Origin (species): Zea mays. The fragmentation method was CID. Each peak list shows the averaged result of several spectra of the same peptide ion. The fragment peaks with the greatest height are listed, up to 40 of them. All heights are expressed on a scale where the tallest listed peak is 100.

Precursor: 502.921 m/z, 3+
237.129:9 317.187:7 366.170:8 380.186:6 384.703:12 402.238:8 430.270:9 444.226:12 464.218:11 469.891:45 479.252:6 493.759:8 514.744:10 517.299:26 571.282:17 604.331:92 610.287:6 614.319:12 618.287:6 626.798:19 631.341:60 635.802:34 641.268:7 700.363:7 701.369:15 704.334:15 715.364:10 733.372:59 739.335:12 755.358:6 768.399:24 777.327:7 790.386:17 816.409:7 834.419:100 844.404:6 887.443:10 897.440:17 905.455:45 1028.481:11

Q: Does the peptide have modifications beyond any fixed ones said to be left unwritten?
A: None.

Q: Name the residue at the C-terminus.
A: Arginine, i.e. R.

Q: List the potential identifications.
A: VHELMEHQTNIR
Estimated confidence: firm, 99%

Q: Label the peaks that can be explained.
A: 237.129 = b2+; 366.170 = b3+; 380.186 = int HEL; 384.703 = y6++; 402.238 = y3+; 469.891 = y11+++; 479.252 = b4+; 514.744 = y8++; 571.282 = y9++; 610.287 = b5+; 614.319 = y5-NH3+; 626.798 = y10-H2O++; 631.341 = y5+; 635.802 = y10++; 704.334 = y11++; 739.335 = b6+; 768.399 = y6+; 897.440 = y7+; 1028.481 = y8+